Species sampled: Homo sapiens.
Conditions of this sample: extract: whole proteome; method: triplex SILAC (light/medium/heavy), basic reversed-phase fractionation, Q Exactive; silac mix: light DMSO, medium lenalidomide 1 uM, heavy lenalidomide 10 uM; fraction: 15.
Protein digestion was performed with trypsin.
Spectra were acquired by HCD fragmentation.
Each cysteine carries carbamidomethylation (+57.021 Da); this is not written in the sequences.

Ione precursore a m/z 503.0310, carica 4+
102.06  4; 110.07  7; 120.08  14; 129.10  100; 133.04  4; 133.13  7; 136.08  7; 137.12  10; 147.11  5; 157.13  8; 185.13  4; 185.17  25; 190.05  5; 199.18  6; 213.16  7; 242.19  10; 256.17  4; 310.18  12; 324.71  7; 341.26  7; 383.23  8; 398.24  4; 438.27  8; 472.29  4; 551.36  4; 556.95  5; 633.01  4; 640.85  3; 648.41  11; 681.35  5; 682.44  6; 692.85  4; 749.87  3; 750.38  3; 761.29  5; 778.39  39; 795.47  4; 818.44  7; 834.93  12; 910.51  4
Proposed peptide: IKVIGNCDAKDFPIKYK
Reliability: secure
PTMs: only the fixed ones | Molecular formula: C92H149N23O25S | Calculated monoisotopic mass: 2008.0816 Da | Error: +6.6 ppm | Cleavages seen: 12 of 16 | From protein: Asparaginyl-tRNA synthetase (NARS2, Q96I59) | Position in protein: 115-131 | Order taken from the database: I1-K2, C7-K10
Peaks accounted for:
120.08,imm. F
129.10,y1-H2O
133.04,imm. C(cam)
136.08,imm. Y
147.11,y1
185.17,VI-CO internal
213.16,VI internal
242.19,b2
310.18,y2
324.71,y5^2
341.26,b3
398.24,y6^2
438.27,y3
551.36,y4
556.95,y14^3
648.41,y5
681.35,b12^2
692.85,y11^2
749.87,y12^2
778.39,y13^2
795.47,y6
834.93,y14^2
910.51,y7